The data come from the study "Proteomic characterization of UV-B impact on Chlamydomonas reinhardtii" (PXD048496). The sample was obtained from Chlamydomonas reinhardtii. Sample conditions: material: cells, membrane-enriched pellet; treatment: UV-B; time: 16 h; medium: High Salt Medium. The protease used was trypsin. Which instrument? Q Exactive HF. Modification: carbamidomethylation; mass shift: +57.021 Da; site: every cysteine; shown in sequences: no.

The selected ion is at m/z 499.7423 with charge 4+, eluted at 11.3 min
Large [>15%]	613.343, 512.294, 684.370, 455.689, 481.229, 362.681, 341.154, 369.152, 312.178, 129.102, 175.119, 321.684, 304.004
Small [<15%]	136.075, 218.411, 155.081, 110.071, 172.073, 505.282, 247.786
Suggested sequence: VDNGVSSGHATATDATSIHR
Confidence in the match: 0.90
Formula: C80H130N28O32; Calculated mass: 1994.9406 Da; Precursor error: -0.3 ppm; Backbone bonds with an ion: 5 of 19; Source protein: Heat shock protein 90B (HSP90B, A0A220IUF1); Precursor neutral mass: 1994.940 Da; Residues the ladder does not order: V1-D14, S17-I18
Labelled peaks: 110.071 immonium H, 172.073 int NG, 175.119 y1, 312.178 y2, 369.152 int SSGH, 512.294 y4, 613.343 y5, 684.370 y6